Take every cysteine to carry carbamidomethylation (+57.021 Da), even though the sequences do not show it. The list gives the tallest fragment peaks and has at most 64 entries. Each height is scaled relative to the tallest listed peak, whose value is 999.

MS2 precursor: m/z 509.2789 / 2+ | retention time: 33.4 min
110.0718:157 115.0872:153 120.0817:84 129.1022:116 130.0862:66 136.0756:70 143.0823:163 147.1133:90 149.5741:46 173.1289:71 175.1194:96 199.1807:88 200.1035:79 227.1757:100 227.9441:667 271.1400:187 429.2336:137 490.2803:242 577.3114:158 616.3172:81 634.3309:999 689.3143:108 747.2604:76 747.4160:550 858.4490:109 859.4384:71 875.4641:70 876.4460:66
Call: AAQLGSPFAR
Confidence: 99%
Formula: C45H72N14O13
Calculated monoisotopic mass: 1016.5403 Da
Precursor mass error: +2.9 ppm
Explained intensity: 63%
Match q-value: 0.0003
Residues the ladder does not order: P7-A9
What each peak is:
110.0718 157 unknown
115.0872 153 a2
120.0817 84 Imm-F
129.1022 116 unknown
130.0862 66 unknown
136.0756 70 unknown
143.0823 163 b2
147.1133 90 unknown
149.5741 46 unknown
173.1289 71 unknown
175.1194 96 y1
199.1807 88 unknown
200.1035 79 internal-AQ
227.1757 100 unknown
227.9441 667 unknown
271.1400 187 b3
429.2336 137 y8-H2O++
490.2803 242 y4
577.3114 158 y5
616.3172 81 y6-H2O
634.3309 999 y6
689.3143 108 unknown
747.2604 76 unknown
747.4160 550 y7
858.4490 109 y8-NH3
859.4384 71 unknown
875.4641 70 y8
876.4460 66 unknown

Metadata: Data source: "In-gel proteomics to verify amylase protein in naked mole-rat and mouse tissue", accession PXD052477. Organisms in this study: Mus musculus and Heterocephalus glaber. The sample: extract: in-gel tryptic digest. Digestion: trypsin. Precursors were fragmented using HCD; instrument: Orbitrap Exploris 480.